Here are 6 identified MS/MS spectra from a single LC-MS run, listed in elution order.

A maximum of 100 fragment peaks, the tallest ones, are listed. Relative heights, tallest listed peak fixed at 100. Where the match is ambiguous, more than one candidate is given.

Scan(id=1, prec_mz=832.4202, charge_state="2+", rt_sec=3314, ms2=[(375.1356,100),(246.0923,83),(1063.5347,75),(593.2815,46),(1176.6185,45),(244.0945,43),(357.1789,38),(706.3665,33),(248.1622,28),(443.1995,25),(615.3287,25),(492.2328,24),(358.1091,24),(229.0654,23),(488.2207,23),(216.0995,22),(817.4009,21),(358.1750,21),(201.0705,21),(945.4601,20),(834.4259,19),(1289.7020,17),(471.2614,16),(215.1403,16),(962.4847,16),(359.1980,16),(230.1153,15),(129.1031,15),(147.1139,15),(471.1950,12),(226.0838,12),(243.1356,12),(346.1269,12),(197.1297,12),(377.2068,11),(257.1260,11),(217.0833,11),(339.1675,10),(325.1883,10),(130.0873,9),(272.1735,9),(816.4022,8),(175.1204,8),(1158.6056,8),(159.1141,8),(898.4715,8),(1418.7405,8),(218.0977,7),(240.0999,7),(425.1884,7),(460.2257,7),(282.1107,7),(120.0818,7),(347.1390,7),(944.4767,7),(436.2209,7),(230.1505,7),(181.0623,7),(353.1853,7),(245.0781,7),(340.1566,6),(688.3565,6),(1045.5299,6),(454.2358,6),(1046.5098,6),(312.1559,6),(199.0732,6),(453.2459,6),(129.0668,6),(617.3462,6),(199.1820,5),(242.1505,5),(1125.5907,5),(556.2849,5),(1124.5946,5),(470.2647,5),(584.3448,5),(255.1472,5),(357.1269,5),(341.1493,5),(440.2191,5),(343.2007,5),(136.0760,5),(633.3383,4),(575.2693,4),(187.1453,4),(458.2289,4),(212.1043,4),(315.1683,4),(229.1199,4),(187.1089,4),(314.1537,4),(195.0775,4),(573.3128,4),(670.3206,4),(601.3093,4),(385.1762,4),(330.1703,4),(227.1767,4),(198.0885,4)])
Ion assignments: y1 +K (147.1139) | y2 +T (248.1622) | y3 +E (377.2068) | y4 +D (492.2328) | y5 +T (593.2815) | y6 +L (706.3665) | y7 +Q (834.4259) | y8 +Q (962.4847) | y9 +T (1063.5347) | y10 +L (1176.6185) | y11 +L (1289.7020) | y12 +E (1418.7405) | b2 +MN (246.0923) | b3 +E (375.1356) | b4 +L (488.2207) | b5 +L (601.3093) | y1-18 (129.1031) | y1-17 (130.0873) | y2-18 (230.1505) | y3-18 (359.1980) | y5-18 (575.2693) | y6-18 (688.3565) | y7-17 (817.4009) | y8-18 (944.4767) | y8-17 (945.4601) | y9-18 (1045.5299) | y9-17 (1046.5098) | y10-18 (1158.6056) | b2-17 (229.0654) | b3-18 (357.1269) | b3-17 (358.1091) | b4-17 (471.1950) | a2 (218.0977) | a3 (347.1390) | a4 (460.2257) | a5 (573.3128) | int. LT-28 (187.1453) | int. LT-18 (197.1297) | int. TD-18 (199.0732) | int. LL-28 (199.1820) | int. TQ-18 (212.1043) | int. LT (215.1403) | int. NE-28 (216.0995) | int. TD (217.0833) | int. NE-18 (226.0838) | int. LL (227.1767) | int. TQ (230.1153) | int. QL (242.1505) | int. EL (243.1356) | int. NE (244.0945) | int. DE (245.0781) | int. QQ (257.1260) | int. LTD-18 (312.1559) | int. LTQ-18 (325.1883) | int. LTD (330.1703) | int. NEL-18 (339.1675) | int. LTQ (343.2007) | int. TDE (346.1269) | int. NEL (357.1789) | int. TQQ (358.1750) | int. QLTD (458.2289) | int. NELL (470.2647) | int. LTQQ (471.2614)
Interpretation: MNELLTQQLTDETK
Match confidence: 99%
Mods: none | Mass error: +7.4 ppm | Cleavages seen: 12 of 13 | Taxon: Mycolicibacterium smegmatis

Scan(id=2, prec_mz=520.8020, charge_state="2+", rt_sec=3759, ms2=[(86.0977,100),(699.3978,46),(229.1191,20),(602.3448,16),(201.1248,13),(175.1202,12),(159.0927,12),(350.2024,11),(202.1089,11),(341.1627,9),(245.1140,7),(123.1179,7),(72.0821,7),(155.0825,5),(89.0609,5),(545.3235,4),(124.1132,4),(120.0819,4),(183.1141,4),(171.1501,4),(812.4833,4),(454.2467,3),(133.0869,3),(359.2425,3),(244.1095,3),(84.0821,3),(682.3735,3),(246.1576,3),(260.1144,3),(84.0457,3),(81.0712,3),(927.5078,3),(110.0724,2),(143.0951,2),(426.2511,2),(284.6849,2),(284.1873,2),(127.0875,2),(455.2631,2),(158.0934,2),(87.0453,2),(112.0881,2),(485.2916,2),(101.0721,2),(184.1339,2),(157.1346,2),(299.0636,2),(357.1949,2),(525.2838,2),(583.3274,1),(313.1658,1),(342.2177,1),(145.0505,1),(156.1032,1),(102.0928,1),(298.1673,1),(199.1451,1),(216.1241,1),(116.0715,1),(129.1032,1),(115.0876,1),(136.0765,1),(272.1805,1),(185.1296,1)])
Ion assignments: y1 +R (175.1202) | y2 +A (246.1576) | y3 +L (359.2425) | y4 +W (545.3235) | y5 +G (602.3448) | y6 +P (699.3978) | y6^2 (350.2024) | y7 +I (812.4833) | y8 +D (927.5078) | b2 +ID (229.1191) | y1-17 (158.0934) | y3-17 (342.2177) | y6-17 (682.3735) | a2 (201.1248) | int. PG-28 (127.0875) | int. PG (155.0825) | int. LA-28 (157.1346) | int. LA (185.1296) | int. GW (244.1095) | int. PGW (341.1627) | int. GWL (357.1949) | int. IPGW (454.2467) | int. PGWLA (525.2838) | L/I immonium (86.0977) | R-17 immonium (112.0881) | W immonium (159.0927)
Interpretation: IDIPGWLAR
Match confidence: 99%
Mods: none | Mass error: +7.7 ppm | Cleavages seen: 8 of 8

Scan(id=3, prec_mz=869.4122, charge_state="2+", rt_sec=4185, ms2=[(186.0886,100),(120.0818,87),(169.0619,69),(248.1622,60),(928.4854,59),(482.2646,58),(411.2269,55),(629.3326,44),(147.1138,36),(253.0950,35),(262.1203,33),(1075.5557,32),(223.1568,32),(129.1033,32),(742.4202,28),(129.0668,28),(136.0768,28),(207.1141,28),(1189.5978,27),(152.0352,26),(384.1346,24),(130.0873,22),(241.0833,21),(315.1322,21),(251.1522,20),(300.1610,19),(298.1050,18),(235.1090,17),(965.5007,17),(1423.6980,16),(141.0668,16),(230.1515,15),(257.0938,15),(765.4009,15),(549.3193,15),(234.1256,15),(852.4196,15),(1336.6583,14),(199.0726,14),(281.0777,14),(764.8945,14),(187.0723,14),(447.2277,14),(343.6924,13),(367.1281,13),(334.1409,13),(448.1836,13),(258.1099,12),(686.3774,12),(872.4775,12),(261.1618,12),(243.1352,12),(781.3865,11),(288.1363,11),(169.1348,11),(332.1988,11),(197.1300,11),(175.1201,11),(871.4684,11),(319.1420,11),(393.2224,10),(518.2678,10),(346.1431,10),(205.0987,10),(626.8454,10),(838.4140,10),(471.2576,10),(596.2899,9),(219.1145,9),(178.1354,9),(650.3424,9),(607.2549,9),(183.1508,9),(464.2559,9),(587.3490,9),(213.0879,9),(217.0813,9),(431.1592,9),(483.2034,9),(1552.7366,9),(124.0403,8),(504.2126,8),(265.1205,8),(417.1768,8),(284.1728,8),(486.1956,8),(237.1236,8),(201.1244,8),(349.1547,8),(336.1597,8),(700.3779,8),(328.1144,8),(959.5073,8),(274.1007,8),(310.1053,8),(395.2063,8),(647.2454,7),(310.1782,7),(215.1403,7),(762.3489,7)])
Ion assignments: y1 +K (147.1138) | y2 +T (248.1622) | y3 +Y (411.2269) | y4 +A (482.2646) | y5 +F (629.3326) | y6 +L (742.4202) | y7 +E (871.4684) | y8 +G (928.4854) | y9 +F (1075.5557) | y10 +N (1189.5978) | y11 +F (1336.6583) | y12 +S (1423.6980) | y13 +E (1552.7366) | b2 +GQ (186.0886) | b3 +E (315.1322) | y1-18 (129.1033) | y1-17 (130.0873) | y2-18 (230.1515) | y4-18 (464.2559) | b2-17 (169.0619) | b3-17 (298.1050) | int. GE (187.0723) | int. ES-18 (199.0726) | int. FG (205.0987) | int. SF-28 (207.1141) | int. EL-28 (215.1403) | int. ES (217.0813) | int. FA (219.1145) | int. FN-28 (234.1256) | int. SF (235.1090) | int. YT-28 (237.1236) | int. EL (243.1352) | int. QE (258.1099) | int. LF (261.1618) | int. FN (262.1203) | int. YT (265.1205) | int. NFG (319.1420) | int. LFA (332.1988) | int. FGE (334.1409) | int. AYT (336.1597) | int. SFN (349.1547) | int. FGEL (447.2277) | int. NFGE (448.1836) | F immonium (120.0818) | Y immonium (136.0768) | y7 isotope (872.4775)
Interpretation: GQESFNFGELFAYTK
Match confidence: 99%
Mods: none | Mass error: +3.0 ppm | Cleavages seen: 13 of 14

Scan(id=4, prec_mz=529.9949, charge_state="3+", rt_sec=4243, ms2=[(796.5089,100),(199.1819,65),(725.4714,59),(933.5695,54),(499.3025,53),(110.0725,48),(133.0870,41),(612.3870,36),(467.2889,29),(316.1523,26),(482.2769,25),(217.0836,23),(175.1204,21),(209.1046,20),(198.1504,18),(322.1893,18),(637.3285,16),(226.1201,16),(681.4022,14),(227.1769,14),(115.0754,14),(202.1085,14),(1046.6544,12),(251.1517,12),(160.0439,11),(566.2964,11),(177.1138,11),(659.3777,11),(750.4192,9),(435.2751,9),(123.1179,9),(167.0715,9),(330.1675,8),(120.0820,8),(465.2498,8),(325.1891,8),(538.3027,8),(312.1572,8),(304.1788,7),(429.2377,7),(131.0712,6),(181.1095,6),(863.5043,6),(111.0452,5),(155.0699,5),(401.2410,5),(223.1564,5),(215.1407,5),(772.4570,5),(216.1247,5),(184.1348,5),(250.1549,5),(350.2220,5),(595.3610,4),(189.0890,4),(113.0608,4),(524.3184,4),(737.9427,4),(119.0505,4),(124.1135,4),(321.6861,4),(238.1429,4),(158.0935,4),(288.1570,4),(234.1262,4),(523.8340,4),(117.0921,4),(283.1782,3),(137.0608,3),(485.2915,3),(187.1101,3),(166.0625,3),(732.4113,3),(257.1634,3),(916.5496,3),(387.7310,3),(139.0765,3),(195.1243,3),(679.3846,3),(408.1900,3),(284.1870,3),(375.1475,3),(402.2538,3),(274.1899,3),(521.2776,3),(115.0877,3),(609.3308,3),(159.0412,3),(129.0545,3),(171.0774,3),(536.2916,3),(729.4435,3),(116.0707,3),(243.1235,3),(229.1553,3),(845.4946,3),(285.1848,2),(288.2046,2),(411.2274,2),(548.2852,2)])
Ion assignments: y1 +R (175.1204) | y2 +V (274.1899) | y4 +PQ (499.3025) | y4^2 (250.1549) | y5 +L (612.3870) | y6 +I (725.4714) | y7 +A (796.5089) | y8 +H (933.5695) | y8^2 (467.2889) | y9 +L (1046.6544) | y9^2 (523.8340) | y12^2 +TDV (681.4022) | y13^2 +L (737.9427) | b2 +LL (227.1769) | b8 (863.5043) | y1-17 (158.0935) | y2-17 (257.1634) | y4-17 (482.2769) | y5-17 (595.3610) | y8-17 (916.5496) | b7-18^2 (387.7310) | b8-18 (845.4946) | a2 (199.1819) | prec-17^3 (524.3184) | int. HA-28 (181.1095) | int. TD-28 (189.0890) | int. HA (209.1046) | int. LT (215.1407) | int. TD (217.0836) | int. LH-28 (223.1564) | int. PQ (226.1201) | int. LH (251.1517) | int. LTD-18 (312.1572) | int. TDV (316.1523) | int. LHA (322.1893) | int. PQV (325.1891) | int. LTD (330.1675) | int. VLH (350.2220) | int. LTDV (429.2377) | int. LHAI (435.2751) | int. DVLH (465.2498) | H immonium (110.0725)
Interpretation: LLTDVLHAILPQVR
Match confidence: 99%
Mods: none | Mass error: +7.6 ppm | Cleavages seen: 10 of 13

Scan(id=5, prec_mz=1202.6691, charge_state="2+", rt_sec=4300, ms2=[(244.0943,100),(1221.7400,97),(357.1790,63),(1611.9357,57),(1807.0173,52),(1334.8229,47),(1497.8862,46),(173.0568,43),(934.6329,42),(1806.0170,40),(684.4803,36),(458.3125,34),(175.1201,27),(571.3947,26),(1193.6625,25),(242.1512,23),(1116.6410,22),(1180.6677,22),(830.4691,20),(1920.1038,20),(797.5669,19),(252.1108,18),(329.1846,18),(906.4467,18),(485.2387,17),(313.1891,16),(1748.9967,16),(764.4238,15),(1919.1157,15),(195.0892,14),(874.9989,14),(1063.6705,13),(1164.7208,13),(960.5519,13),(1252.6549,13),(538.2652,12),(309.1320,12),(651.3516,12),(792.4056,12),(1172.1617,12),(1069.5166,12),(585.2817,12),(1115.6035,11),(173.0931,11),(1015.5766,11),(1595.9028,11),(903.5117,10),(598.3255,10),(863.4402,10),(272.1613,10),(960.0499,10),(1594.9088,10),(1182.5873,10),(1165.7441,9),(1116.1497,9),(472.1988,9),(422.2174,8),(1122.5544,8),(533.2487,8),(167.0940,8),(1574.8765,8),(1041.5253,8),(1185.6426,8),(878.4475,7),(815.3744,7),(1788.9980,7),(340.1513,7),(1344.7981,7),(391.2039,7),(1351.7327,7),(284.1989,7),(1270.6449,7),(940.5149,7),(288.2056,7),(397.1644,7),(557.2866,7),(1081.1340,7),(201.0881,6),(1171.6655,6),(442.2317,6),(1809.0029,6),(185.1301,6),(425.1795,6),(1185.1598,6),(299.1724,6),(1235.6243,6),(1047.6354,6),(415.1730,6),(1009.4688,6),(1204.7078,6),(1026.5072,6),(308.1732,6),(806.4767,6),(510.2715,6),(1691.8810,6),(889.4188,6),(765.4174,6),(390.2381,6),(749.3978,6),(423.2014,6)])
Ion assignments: y3 +KDK (390.2381) | y7 (830.4691) | y10 +GEV (1115.6035) | y11 +H (1252.6549) | y12 +V (1351.7327) | b2 +TA (173.0931) | b3 +V (272.1613) | b10 (940.5149) | b16 (1574.8765) | y11-17 (1235.6243) | prec-18^2 (1193.6625)
Interpretation: TAVVEGLAQAIVHGEVPETLKDK
Match confidence: 90%
Mods: none | Mass error: +9.4 ppm | Cleavages seen: 8 of 22 | Taxon: Mycolicibacterium smegmatis

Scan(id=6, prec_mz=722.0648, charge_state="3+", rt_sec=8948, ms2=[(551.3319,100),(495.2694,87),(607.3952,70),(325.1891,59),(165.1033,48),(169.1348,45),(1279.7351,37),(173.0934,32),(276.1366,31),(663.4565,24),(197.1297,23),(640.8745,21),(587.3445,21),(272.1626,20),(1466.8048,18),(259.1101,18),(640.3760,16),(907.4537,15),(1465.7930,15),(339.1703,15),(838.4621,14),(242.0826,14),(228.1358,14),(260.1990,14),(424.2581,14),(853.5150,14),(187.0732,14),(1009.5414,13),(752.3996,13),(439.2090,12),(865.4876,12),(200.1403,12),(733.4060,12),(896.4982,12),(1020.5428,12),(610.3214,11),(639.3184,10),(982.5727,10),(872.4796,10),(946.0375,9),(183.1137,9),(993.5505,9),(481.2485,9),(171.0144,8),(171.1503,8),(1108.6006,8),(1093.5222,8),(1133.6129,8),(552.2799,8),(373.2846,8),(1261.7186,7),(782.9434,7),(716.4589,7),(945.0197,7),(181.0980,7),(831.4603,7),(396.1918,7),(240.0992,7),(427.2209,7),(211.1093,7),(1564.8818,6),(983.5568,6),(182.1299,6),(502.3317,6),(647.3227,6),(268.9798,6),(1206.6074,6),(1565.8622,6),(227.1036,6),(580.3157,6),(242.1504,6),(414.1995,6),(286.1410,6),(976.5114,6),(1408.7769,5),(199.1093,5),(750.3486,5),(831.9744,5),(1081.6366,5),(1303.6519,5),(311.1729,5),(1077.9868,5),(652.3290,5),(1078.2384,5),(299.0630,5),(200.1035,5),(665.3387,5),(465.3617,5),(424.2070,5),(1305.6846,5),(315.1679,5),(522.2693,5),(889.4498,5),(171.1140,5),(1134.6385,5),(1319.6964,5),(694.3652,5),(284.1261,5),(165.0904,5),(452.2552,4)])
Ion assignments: y2 +LK (260.1990) | y3 +I (373.2846) | y4 +E (502.3317) | y6 +TI (716.4589) | y7 +H (853.5150) | y8 +E (982.5727) | y9 +V (1081.6366) | y11 +PT (1279.7351) | y11^2 (640.3760) | y12 +E (1408.7769) | y13 +G (1465.7930) | y13^2 (733.4060) | y14 +V (1564.8818) | y14^2 (782.9434) | y16^2 +VQ (896.4982) | y17^2 +P (945.0197) | b2 +FQ (276.1366) | b18^2 (1009.5414) | y11-18 (1261.7186) | y15-17^2 (838.4621) | b2-17 (259.1101) | int. GEP (284.1261) | int. VGE (286.1410) | int. QPV (325.1891) | int. QVGE (414.1995) | int. PVQV (424.2581) | int. EPTV (427.2209) | int. PVQVGE (610.3214) | y11^2 isotope (640.8745) | y13 isotope (1466.8048)
Interpretation: FQPVQVGEPTVEHTIEILK
Match confidence: 99%
Mods: none | Mass error: +6.9 ppm | Cleavages seen: 14 of 18 | Taxon: Mycolicibacterium smegmatis

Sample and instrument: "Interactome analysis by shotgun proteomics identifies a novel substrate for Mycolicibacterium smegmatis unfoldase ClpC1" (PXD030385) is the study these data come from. The sample derives from Mycolicibacterium smegmatis MC2 155. Recorded for this sample: strain: MC2155; treatment: anti-FLAG co-immunoprecipitation. Proteins were proteolysed with trypsin. The peptides were measured on Q Exactive.